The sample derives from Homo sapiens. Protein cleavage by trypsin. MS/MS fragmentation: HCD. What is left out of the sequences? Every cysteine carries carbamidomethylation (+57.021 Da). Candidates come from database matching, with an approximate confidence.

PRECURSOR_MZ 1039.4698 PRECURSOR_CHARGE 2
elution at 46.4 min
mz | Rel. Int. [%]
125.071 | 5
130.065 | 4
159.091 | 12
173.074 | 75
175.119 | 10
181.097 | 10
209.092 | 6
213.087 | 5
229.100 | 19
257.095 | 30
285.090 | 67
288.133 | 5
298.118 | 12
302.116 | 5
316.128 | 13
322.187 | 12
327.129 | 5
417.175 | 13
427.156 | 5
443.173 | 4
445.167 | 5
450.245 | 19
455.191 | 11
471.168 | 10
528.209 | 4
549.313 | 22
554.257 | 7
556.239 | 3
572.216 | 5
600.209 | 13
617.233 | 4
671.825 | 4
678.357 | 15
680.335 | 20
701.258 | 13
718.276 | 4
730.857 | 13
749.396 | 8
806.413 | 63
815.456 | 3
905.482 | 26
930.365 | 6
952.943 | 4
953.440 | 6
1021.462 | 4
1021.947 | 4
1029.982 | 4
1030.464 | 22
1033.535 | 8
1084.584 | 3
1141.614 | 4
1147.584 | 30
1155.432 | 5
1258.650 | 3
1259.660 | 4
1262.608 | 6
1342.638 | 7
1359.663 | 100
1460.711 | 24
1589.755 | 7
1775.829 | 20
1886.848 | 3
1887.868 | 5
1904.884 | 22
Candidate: [Acetyl]-MEWETPDNQVGAEVQFR
Posterior probability: 99%
Close rivals: none in contention
From protein: Interleukin-12 receptor subunit beta-1 (IL12RB1, P42701); Residues: 157-173; Taxon: Homo sapiens; Precursor neutral mass: 2076.925 Da; Order taken from the database: none
Matched peaks:
159.091  W immonium
175.119  y1
213.087  internal PD
285.090  b2-H2O
288.133  internal EW-CO
298.118  internal EW-H2O
316.128  internal EW
322.187  y2
327.129  internal PDN
417.175  internal WET
443.173  internal ETPD
450.245  y3
455.191  internal PDNQ
471.168  b3-H2O
549.313  y4
554.257  internal PDNQV
600.209  b4-H2O
671.825  y12-NH3++
678.357  y5
680.335  y12++
701.258  b5-H2O
730.857  y13++
749.396  y6
806.413  y7
905.482  y8
952.943  y16++
953.440  y16++ isotope
1030.464  precursor-H2O++
1033.535  y9
1147.584  y10
1155.432  b9-H2O
1262.608  y11
1342.638  y12-NH3
1359.663  y12
1460.711  y13
1589.755  y14
1775.829  y15
1886.848  y16-H2O
1887.868  y16-H2O isotope
1904.884  y16